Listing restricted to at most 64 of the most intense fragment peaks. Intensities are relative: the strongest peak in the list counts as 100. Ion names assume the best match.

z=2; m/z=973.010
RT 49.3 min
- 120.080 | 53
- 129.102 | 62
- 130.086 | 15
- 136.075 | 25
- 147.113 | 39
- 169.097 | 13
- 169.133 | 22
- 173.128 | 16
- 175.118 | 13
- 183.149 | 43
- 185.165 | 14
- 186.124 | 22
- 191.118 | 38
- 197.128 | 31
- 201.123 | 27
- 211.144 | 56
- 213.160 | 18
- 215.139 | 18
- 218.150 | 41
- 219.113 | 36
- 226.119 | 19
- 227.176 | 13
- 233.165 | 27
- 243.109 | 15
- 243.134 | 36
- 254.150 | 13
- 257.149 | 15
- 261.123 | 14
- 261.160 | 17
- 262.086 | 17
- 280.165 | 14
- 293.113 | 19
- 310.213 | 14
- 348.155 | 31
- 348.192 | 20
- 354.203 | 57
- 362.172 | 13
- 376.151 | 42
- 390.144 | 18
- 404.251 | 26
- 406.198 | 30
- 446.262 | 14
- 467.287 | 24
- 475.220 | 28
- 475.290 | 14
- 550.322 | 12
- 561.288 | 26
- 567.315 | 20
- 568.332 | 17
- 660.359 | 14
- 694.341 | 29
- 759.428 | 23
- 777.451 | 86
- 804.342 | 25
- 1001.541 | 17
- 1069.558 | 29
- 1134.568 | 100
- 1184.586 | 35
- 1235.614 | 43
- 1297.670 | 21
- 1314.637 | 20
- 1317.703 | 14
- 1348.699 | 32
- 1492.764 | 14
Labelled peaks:
147.113 y1
218.150 y2
446.262 y4
561.288 y5
660.359 y6
759.428 y7
1134.568 y10
1235.614 y11
1348.699 y12
129.102 y1-H2O
130.086 y1-NH3
201.123 y2-NH3
226.119 b2-H2O
354.203 int(PLE[Methyl])
362.172 int(TPY)
376.151 int(PYD)
467.287 int(PLE[Methyl]L)
475.220 int(PYDV)
568.332 int(PLE[Methyl]LT)
136.075 Imm-Y
Sequence: DKPLE[Methyl]LTPYDVVDDIAK 80%; D[Methyl]KPLELTPYDVVDDIAK 5%; anything else 15%
These differ only in where the modification sits.

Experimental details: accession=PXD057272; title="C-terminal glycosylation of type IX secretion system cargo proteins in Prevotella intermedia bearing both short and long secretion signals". The sample was obtained from Prevotella intermedia ATCC 25611 = DSM 20706. Conditions of this sample: strain: ATCC 25611; medium: brain-heart infusion and tryptic soy broth with hemin, vitamin K and cysteine; time: 24 h growth. Proteins were proteolysed with trypsin. Data acquired on Orbitrap Fusion Lumos.